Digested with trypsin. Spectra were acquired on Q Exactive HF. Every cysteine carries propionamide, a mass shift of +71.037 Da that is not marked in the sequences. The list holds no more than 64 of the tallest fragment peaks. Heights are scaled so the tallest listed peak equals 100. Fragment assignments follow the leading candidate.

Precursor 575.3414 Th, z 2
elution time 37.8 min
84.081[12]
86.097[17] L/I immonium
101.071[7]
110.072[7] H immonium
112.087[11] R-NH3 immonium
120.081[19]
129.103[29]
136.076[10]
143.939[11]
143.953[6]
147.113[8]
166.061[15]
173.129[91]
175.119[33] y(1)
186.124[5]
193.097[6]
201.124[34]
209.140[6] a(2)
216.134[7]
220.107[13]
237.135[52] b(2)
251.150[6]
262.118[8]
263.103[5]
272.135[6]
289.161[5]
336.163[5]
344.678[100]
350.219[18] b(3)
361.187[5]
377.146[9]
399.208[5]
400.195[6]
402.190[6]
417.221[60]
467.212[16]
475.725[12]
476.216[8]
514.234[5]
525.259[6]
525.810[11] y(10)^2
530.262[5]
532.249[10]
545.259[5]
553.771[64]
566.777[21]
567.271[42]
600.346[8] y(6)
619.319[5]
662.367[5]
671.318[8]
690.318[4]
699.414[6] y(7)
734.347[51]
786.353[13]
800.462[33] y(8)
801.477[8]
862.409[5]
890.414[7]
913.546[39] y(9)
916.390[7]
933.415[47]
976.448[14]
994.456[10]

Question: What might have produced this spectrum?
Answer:
1. VHITVSGLAPR (99%)

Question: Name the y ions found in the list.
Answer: y1, y6, y7, y8, y9 and y10.

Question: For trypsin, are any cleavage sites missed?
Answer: No site was missed.